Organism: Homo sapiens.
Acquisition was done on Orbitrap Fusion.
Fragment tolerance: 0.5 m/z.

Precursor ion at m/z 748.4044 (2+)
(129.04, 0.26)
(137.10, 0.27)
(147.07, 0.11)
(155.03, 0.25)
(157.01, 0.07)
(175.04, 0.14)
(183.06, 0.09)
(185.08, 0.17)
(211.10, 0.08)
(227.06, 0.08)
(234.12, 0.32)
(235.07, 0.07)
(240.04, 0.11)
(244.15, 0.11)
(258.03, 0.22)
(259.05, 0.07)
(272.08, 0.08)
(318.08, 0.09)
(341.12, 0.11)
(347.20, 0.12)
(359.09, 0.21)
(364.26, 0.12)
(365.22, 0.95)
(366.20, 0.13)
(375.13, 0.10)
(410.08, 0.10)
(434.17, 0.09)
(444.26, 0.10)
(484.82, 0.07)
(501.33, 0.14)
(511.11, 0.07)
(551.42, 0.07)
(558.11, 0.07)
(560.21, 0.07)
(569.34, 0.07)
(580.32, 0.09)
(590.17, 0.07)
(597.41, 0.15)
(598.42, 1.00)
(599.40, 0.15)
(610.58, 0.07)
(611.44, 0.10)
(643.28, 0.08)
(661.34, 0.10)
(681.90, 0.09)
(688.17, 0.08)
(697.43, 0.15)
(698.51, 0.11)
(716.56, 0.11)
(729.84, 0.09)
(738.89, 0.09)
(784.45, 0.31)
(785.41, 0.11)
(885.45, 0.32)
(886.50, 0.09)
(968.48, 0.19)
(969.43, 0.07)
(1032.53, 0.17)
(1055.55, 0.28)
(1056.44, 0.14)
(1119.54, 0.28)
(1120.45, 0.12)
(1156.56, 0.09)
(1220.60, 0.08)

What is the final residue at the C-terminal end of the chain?
It is lysine (K).

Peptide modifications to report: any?
Yes, the peptide has oxidation on M6, a heavy SILAC label on K11 and a heavy SILAC label on K14.

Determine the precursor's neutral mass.
1494.794 Da, found by subtracting 1.00728 from the m/z and multiplying the difference by 2.

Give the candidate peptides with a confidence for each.
SSTTSM[Oxidation]TSVPK[Label:13C(6)15N(2)]PLK[Label:13C(6)15N(2)] 99%

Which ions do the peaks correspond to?
137.10 [y_1-H2O], 147.07 [a_2], 155.03 [y_1], 157.01 [b_2-H2O], 175.04 [b_2], 258.03 [b_3-H2O], 347.20 [y_3-H2O], 359.09 [b_4-H2O], 365.22 [y_3], 366.20 [y_3 13C], 501.33 [y_4], 551.42 [y_10-H2O 2+], 560.21 [y_10 2+], 580.32 [y_5-H2O], 598.42 [y_5], 599.40 [y_5 13C], 661.34 [y_12 2+], 697.43 [y_6], 784.45 [y_7], 785.41 [y_7 13C], 885.45 [y_8], 886.50 [y_8 13C], 1032.53 [y_9], 1119.54 [y_10], 1120.45 [y_10 13C], 1220.60 [y_11]